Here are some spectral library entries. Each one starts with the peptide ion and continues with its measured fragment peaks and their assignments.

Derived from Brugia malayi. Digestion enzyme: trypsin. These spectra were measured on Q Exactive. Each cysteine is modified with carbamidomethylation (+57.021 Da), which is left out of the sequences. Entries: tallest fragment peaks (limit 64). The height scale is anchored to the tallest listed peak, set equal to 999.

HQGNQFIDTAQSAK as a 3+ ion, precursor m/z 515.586
> 101.071 154 imm Q
> 102.055 51
> 103.054 38
> 110.071 335 imm H
> 119.049 35
> 120.081 999 imm F
> 129.066 53
> 129.102 121 y1-H2O
> 130.086 68 y1-NH3
> 136.075 218
> 143.118 58
> 147.113 89 y1
> 155.092 87
> 173.092 33 int. TA
> 175.119 84
> 183.113 40
> 189.087 44 int. DT-CO
> 197.128 38
> 199.071 56 int. DT-H2O
> 200.103 42 int. AQ
> 200.139 33 y2-H2O
> 201.123 37 y2-NH3
> 209.102 65
> 213.086 39
> 217.081 49 int. DT
> 218.149 41 y2
> 225.098 45
> 227.612 49
> 229.118 43 int. ID
> 231.112 60
> 233.128 33
> 242.113 48
> 249.098 46 b2-NH3
> 262.150 132
> 266.124 189 b2
> 269.125 51 int. AQS-H2O
> 270.107 73
> 274.614 36 b5-NH3++
> 283.126 76 b5++
> 287.134 33 int. AQS
> 305.181 119 y3
> 325.637 62
> 334.151 36
> 346.124 59
> 356.661 39 b6++
> 416.212 34 y4-NH3
> 433.239 52 y4
> 437.188 124 b4
> 439.211 34
> 454.214 182
> 475.224 42
> 504.278 65 y5
> 509.228 35
> 540.240 47
> 548.218 38 b5-NH3
> 565.246 428 b5
> 605.324 134 y6
> 637.293 107
> 695.286 58 b6-NH3
> 702.338 47 y7-H2O
> 712.315 246 b6
> 720.350 441 y7
> 726.300 45
> 833.433 171 y8
Confidence: secure, 99%

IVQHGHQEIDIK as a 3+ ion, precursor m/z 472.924
> 101.071 237 imm Q
> 102.055 85 imm E
> 110.071 831 imm H
> 120.081 116
> 129.066 63
> 129.102 763 y1-H2O
> 130.086 540 y1-NH3
> 133.086 66
> 147.113 835 y1
> 155.092 85
> 167.092 124 int. HG-CO
> 172.955 292
> 174.953 156
> 175.118 84
> 178.061 57
> 185.165 722 a2
> 195.087 268 int. HG
> 197.128 84
> 201.123 104 int. ID-CO
> 213.159 241 b2
> 220.119 69
> 221.103 134
> 228.134 62 int. VQ
> 229.118 59 int. ID
> 242.186 102 y2-H2O
> 248.114 128
> 249.098 165
> 258.108 97 int. QE
> 260.196 999 y2
> 266.124 163 int. QH
> 305.135 60
> 305.181 60
> 314.135 81
> 322.684 88
> 323.145 167 int. QHG
> 375.223 85 y3
> 408.824 67
> 415.183 94
> 435.229 93 y11+++
> 442.194 66
> 443.177 95
> 460.204 76 int. QHGH
> 464.207 93
> 464.700 98
> 465.233 103 b8++
> 468.208 87
> 522.745 105
> 538.776 207 y9++
> 570.774 67 b10-NH3++
> 571.234 93
> 579.287 576 b10++
> 585.292 58
> 593.800 277 y10-H2O++
> 594.294 384 y10-NH3++
> 602.806 165 y10++
> 652.340 297 y11++
> 672.355 80 b6
> 680.298 117
> 700.276 80
> 817.358 109
> 927.400 68
> 928.391 141
> 939.488 116 y8
> 1044.482 84
Confidence: secure, 99%

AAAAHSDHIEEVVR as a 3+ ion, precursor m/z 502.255
> 102.055 84 imm E
> 110.071 999 imm H
> 112.087 34 imm R-NH3
> 115.086 328 a2
> 116.070 33
> 120.080 118
> 129.102 160
> 130.065 49
> 130.086 68
> 136.075 142
> 142.122 49
> 143.081 362 b2
> 147.112 70
> 156.076 47
> 158.092 87 y1-NH3
> 159.091 135
> 166.061 46
> 169.096 67
> 172.955 89
> 173.128 35
> 174.952 49
> 175.118 250 y1
> 187.143 95
> 192.076 45
> 201.123 36 int. EV-CO
> 209.102 73 int. AH
> 214.118 101 b3
> 215.138 59 int. IE-CO
> 225.097 61 int. HS
> 229.117 53 int. EV
> 231.096 33 int. EE-CO
> 235.118 40
> 243.133 51 int. IE
> 253.092 51 int. DH
> 257.159 57 y2-NH3
> 259.092 54 int. EE
> 274.185 45 y2
> 280.140 45 int. AAH
> 296.134 48 int. AHS
> 322.113 63 int. HSD-H2O
> 332.937 56
> 340.123 113 int. HSD
> 345.650 34
> 367.171 65 int. AAHS
> 373.254 62 y3
> 381.168 54 b8++
> 407.536 79
> 438.207 46
> 441.244 36 y7++
> 454.895 134 y12+++
> 461.056 70
> 478.573 88 y13+++
> 542.272 71 y9++
> 553.271 34
> 601.797 48 y10-H2O++
> 610.802 190 y10++
> 624.269 40 b7
> 631.338 271 y5
> 646.319 53 y11++
> 681.838 123 y12++
> 682.339 125 y12++ isotope
> 744.420 123 y6
> 761.326 44 b8
> 881.476 62 y7
Confidence: secure, 99%

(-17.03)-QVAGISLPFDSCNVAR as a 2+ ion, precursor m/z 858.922
> 101.071 21 imm Q
> 110.071 14
> 112.087 14 imm R-NH3
> 113.071 14
> 120.080 31 imm F
> 127.086 14
> 129.065 20 int. AG
> 129.102 37
> 136.075 33
> 143.117 86 int. VA-CO
> 158.092 16 y1-NH3
> 171.076 23
> 171.112 17 int. VA
> 173.128 31 int. IS-CO
> 175.118 93 y1
> 183.112 70 a2
> 201.123 18 int. IS
> 211.107 21 b2
> 214.154 53
> 217.132 34 int. PF-CO
> 223.107 16
> 240.133 80 int. GIS-H2O
> 242.149 18 int. AGI
> 245.127 14 int. PF
> 246.155 53 y2
> 248.069 20 int. SC
> 254.149 32 a3
> 258.144 38 int. GIS
> 270.108 13
> 275.080 14 int. CN
> 282.144 230 b3
> 311.170 120 a4
> 329.180 17 int. AGIS
> 339.165 303 b4
> 360.155 39 int. PFD
> 362.112 15 int. SCN
> 424.226 17
> 424.254 266 a5
> 442.238 13 y4-NH3
> 447.186 24 int. PFDS
> 452.248 189 b5
> 459.266 18 y4
> 521.270 240 b6-H2O
> 533.241 90 y9++
> 539.279 103 b6
> 589.783 23 y10++
> 619.295 20 y5
> 634.352 64 b7-H2O
> 706.327 155 y6
> 719.834 13
> 721.256 18 int. PFDSCN
> 792.327 14
> 820.323 14
> 821.355 60 y7
> 823.672 22
> 824.007 24
> 968.419 37 y8
> 1047.461 25 y9-H2O
> 1048.445 30 y9-NH3
> 1065.475 999 y9
> 1066.372 13
> 1178.557 95 y10
> 1221.079 14
> 1265.591 260 y11
Confidence: secure, 99%